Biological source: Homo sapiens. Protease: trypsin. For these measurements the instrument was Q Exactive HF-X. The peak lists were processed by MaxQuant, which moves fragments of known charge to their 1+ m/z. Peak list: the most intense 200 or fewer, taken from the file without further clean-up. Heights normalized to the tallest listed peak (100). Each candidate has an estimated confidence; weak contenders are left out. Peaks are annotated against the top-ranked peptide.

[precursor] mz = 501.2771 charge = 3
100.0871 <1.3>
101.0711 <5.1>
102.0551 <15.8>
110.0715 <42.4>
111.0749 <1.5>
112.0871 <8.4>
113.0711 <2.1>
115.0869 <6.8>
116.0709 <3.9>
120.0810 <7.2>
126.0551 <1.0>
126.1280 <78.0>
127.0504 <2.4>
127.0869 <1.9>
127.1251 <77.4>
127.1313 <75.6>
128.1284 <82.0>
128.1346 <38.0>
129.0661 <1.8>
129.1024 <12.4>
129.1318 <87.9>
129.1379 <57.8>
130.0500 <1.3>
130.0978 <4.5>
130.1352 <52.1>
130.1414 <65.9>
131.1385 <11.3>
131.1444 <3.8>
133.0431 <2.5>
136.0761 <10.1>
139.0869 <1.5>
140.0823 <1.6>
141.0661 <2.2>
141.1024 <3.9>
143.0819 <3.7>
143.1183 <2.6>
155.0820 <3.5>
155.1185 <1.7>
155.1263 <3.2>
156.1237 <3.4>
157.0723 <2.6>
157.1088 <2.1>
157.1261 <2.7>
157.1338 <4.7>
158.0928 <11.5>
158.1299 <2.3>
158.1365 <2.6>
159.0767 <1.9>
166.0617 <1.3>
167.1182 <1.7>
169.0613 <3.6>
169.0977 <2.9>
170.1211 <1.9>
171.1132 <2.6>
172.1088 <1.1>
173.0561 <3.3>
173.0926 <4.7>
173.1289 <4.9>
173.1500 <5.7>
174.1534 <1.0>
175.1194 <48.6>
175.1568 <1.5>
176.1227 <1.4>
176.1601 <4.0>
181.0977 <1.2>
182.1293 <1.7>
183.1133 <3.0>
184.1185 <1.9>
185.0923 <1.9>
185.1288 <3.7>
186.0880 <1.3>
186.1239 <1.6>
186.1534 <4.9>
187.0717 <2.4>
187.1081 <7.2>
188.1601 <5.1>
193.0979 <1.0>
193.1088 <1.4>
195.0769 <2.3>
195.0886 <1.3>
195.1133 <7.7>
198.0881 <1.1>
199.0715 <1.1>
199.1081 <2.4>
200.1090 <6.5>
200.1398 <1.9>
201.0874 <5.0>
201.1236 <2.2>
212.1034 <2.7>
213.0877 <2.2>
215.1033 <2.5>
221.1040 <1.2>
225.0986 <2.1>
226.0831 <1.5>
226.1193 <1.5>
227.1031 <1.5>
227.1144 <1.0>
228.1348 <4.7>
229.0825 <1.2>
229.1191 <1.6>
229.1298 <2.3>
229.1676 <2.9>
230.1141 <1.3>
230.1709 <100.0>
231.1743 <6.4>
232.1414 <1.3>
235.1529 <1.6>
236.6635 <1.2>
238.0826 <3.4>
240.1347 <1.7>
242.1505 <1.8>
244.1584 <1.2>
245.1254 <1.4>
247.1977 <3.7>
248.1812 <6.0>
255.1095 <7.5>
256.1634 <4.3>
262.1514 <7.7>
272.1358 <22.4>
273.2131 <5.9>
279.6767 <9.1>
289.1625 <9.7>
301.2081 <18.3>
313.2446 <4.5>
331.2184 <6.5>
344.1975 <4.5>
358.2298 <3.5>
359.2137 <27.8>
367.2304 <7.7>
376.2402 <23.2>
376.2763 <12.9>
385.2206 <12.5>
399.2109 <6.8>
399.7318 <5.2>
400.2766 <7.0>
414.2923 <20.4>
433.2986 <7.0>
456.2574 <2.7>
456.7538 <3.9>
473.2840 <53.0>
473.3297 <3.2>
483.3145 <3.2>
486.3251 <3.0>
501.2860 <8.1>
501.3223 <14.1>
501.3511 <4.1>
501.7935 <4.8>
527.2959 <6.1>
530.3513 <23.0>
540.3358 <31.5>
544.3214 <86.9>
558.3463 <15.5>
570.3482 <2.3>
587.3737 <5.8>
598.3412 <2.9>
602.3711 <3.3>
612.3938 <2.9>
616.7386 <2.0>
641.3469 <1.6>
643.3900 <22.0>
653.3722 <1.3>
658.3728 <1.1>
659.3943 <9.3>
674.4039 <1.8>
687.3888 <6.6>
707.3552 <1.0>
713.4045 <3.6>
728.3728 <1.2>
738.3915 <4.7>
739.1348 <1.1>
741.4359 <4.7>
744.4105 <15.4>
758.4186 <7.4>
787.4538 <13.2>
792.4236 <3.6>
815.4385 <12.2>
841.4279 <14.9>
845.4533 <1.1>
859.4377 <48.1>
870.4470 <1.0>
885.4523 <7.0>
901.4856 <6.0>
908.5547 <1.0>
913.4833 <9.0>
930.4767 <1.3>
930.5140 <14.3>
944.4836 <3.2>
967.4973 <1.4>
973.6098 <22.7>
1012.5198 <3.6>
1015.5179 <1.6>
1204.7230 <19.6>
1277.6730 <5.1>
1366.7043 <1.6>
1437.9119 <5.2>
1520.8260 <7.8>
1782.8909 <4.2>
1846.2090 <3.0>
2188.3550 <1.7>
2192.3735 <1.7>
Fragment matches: 175.12: y1 +R, 289.16: y2 +N, 473.28: y4 +AL, 544.32: y5 +A, 643.39: y6 +V, 758.42: y7 +D, 815.44: y8 +G, 944.48: y9 +E, 1015.52: y10 +A, 244.16: b2 2+ +EK[TMT6plex], 558.35: b3 +A, 279.68: b3 2+, 687.39: b4 +E, 344.20: b4 2+, 744.41: b5 +G, 859.44: b6 +D, 157.11: y1-H2O, 158.09: y1-NH3, 272.14: y2-NH3, 385.22: y3-NH3, 456.26: y4-NH3, 527.30: y5-NH3, 235.15: b2-H2O 2+, 540.34: b3-H2O, 841.43: b6-H2O, 1012.52: b8-NH3, 102.06: a1, 530.35: a3, 659.39: a4, 115.09: int. AA-CO, 143.08: int. AA, 143.12: int. VA-CO, 157.13: int. AL-CO, 159.08: int. EG-CO, 169.06: int. EG-H2O, 171.11: int. VA, 173.06: int. GD, 173.09: int. AE-CO, 185.13: int. AL, 187.07: int. EG, 187.11: int. DV-CO, 200.14: int. LN-CO, 201.09: int. AE, 215.10: int. DV, 228.13: int. LN, 242.15: int. VAA, 112.09: immonium R-NH3, 230.17: cleaved tag, 126.13: reporter ion, 127.13: reporter ion, 127.13: reporter ion, 128.13: reporter ion, 128.13: reporter ion, 129.13: reporter ion, 129.14: reporter ion, 130.14: reporter ion, 130.14: reporter ion, 131.14: reporter ion, 131.14: reporter ion, 176.12: y1 M+1, 231.17: cleaved tag M+1
Call: EK[TMT6plex]AEGDVAALNR
Posterior probability: 95%
Modified residues: a TMT 6/10/11-plex tag on K2
Formula: C60[13C]4H109N18[15N]O22
Calculated monoisotopic mass: 1500.8099 Da
Intensity explained: 67%
Backbone bonds with an ion: 9 of 11
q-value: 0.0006
Protein match: Tropomyosin alpha-4 chain (TPM4, P67936)
Location: 43-54
Precursor neutral mass: 1500.809 Da
Order not shown by the fragments: E1-K2, A9-L10